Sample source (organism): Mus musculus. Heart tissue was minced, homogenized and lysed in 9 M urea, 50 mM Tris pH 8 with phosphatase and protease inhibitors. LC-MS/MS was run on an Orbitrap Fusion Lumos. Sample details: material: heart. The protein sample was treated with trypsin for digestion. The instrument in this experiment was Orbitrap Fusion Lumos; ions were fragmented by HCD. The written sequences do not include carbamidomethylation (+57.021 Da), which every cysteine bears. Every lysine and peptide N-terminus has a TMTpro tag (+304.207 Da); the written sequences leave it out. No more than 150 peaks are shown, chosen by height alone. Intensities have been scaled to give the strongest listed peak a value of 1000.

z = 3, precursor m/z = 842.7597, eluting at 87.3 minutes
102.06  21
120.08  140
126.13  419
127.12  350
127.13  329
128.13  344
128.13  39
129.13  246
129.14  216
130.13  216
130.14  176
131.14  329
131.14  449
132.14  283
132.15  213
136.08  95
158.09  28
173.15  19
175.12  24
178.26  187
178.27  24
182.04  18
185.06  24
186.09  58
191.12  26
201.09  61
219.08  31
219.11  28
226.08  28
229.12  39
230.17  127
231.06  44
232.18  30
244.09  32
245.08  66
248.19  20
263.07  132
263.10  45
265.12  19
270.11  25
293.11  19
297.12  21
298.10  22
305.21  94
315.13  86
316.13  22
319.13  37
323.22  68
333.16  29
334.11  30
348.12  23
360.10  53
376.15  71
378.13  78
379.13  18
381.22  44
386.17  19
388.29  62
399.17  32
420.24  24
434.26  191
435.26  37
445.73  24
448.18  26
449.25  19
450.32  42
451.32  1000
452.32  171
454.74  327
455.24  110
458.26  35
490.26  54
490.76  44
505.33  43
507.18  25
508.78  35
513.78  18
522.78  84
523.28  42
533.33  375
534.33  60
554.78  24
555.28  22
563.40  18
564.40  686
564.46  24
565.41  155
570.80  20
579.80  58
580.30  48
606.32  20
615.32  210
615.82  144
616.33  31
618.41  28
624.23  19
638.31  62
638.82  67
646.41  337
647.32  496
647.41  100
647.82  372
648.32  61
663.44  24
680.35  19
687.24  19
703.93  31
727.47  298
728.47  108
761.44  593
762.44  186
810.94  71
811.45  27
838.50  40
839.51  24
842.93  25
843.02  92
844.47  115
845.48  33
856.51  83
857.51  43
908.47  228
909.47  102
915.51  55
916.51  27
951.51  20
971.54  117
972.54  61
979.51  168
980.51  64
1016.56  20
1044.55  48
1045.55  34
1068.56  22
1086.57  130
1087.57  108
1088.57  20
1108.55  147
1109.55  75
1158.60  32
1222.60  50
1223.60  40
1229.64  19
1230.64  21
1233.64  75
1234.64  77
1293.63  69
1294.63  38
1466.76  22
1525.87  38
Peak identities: y1 +K 451.32, y2 +L 564.40, y3 +Y 727.47, y4 +E 856.51, y5 +D 971.54, y6 +D 1086.57, y7 +F 1233.64, b1 +E 434.26, b2 +V 533.33, b3 +L 646.41, b4 +D 761.44, b5 +M(ox) 908.47, b6 +A 979.51, b7 +E 1108.55, b8 +N 1222.60, b9 +A 1293.63, y4-H2O 838.50, y6-H2O 1068.56, b5-CH4SO 844.47, b6-CH4SO 915.51, b7-CH4SO 1044.55, b8-CH4SO 1158.60, b9-CH4SO 1229.64, a2 505.33, a3 618.41, internal NA-CO 158.09, internal NA 186.09, internal AF-CO 191.12, internal AE 201.09, internal M(ox)A 219.08, internal AF 219.11, internal EN-H2O 226.08, internal LD 229.12, internal DD 231.06, internal EN 244.09, internal DE 245.08, internal DM(ox) 263.07, internal FD 263.10, internal EY-CO 265.12, internal EY 293.11, internal AEN-H2O 297.12, internal AEN 315.13, internal NAF 333.16, internal DM(ox)A 334.11, internal M(ox)AE 348.12, internal DDE 360.10, internal LDM(ox) 376.15, internal FDD 378.13, internal AENA 386.17, internal NAFD 448.18, internal FDDE 507.18, imm E 102.06, imm F 120.08, imm Y 136.08, tag ion 305.21, tag reporter 126.13, tag reporter 127.12, tag reporter 127.13, tag reporter 128.13, tag reporter 128.13, tag reporter 129.13, tag reporter 129.14, tag reporter 130.13, tag reporter 130.14, tag reporter 131.14, tag reporter 131.14, tag reporter 132.14, tag reporter 132.15, internal AEN M+1 316.13, internal FDD M+1 379.13, b1 M+1 435.26, y1 M+1 452.32, b2 M+1 534.33, y2 M+1 565.41, b3 M+1 647.41, y3 M+1 728.47, b4 M+1 762.44, y4-H2O M+1 839.51, b5-CH4SO M+1 845.48, y4 M+1 857.51, b5 M+1 909.47, b6-CH4SO M+1 916.51, y5 M+1 972.54, b6 M+1 980.51, b7-CH4SO M+1 1045.55, y6 M+1 1087.57, y6 M+2 1088.57, b7 M+1 1109.55, b8 M+1 1223.60, b9-CH4SO M+1 1230.64, y7 M+1 1234.64, b9 M+1 1294.63
Putative peptide: EVLDM(ox)AENAFDDEYLK 99%
Modifications: oxidation on M5; Formula: C99[13C]14H174N20[15N]4O38S; Matched intensity: 76%; Cleavages seen: 15 of 15; Organism: Mus musculus; Precursor neutral mass: 2525.257 Da; Order not shown by the fragments: none